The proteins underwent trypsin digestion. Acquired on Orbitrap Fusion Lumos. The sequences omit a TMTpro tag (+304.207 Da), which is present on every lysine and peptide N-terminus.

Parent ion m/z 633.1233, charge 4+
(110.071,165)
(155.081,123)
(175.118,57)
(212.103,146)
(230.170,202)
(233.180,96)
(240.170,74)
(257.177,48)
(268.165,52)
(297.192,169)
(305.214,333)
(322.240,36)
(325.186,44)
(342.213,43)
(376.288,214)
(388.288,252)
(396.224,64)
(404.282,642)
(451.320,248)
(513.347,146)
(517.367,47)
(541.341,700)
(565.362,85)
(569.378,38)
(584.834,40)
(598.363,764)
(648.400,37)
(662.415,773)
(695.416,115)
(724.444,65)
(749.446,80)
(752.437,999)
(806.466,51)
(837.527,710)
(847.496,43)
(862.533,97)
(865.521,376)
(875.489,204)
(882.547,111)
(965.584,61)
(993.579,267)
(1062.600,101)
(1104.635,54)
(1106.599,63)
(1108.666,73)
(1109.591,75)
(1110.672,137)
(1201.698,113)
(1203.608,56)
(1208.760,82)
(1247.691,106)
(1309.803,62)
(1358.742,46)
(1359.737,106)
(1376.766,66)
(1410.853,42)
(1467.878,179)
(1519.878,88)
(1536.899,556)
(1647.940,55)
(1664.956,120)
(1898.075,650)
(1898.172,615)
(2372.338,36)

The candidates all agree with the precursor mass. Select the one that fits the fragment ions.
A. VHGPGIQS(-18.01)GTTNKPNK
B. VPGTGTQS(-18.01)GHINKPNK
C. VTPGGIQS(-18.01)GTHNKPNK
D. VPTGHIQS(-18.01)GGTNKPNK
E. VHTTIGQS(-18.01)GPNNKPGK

It's A: VHGPGIQS(-18.01)GTTNKPNK.

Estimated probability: 0.90
Ions assigned: b5 752.437 | y3 662.415 | b3 598.363 | a6 837.527 | b2 541.341 | b1 404.282 | y9 1536.899 | b6 865.521 | cleaved tag 305.214 | b7 993.579 | y1 451.320 | a1 376.288 | y8 1467.878 | immonium H 110.071 | internal PN 212.103 | a2 513.347 | internal GP 155.081 | y10 1664.956 | b4 695.416 | b8 1062.600 | y9-NH3 1519.878 | y2 565.362 | y5 1208.760 | internal TTNK 749.446 | a5 724.444 | internal PGIQ 396.224 | y6 1309.803 | a7 965.584 | y10-NH3 1647.940 | internal PGI 268.165 | internal GPGI 325.186 | y7 1410.853 | internal TNK 648.400